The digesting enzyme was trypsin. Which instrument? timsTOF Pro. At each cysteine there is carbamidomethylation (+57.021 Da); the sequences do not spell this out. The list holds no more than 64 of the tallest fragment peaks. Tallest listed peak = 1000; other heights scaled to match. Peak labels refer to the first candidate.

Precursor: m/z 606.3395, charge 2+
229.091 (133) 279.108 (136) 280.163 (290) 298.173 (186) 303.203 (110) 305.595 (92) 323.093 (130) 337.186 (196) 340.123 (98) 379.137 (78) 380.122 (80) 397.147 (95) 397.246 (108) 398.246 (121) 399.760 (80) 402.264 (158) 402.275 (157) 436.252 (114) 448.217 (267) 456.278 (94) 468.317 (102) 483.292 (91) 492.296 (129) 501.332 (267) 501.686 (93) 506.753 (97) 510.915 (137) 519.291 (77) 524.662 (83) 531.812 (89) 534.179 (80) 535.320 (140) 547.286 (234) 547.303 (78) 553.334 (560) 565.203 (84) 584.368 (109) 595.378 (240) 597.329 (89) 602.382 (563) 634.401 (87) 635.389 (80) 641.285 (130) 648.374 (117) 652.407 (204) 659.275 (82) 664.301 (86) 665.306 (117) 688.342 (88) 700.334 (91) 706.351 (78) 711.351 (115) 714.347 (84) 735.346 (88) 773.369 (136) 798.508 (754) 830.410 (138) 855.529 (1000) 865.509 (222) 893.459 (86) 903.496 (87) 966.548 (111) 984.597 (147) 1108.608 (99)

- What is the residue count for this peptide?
  It contains 12 residues.

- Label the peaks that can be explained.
  303.203 y3 +VGK, 402.275 y4 +V, 501.332 y5 +V, 602.382 y6 +T, 798.508 y8 +PV, 399.760 y8^2, 855.529 y9 +G, 492.296 y10^2 +Q, 229.091 b2 +NN, 711.351 b7, 584.368 y6-H2O, 966.548 y10-NH3, 483.292 y10-H2O^2, 340.123 b3-NH3, 397.147 b4-NH3, 597.329 precursor-H2O^2, 298.173 int PVT, 397.246 int PVTV, 595.378 int PVTVVV

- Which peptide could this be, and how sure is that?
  {"NNQGPVTVVVGK": "99%"}

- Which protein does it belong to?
  Protein disulfide-isomerase (A0A8C7P5M2, Oncorhynchus mykiss), residues 526 to 537 (shared; other genes: 4).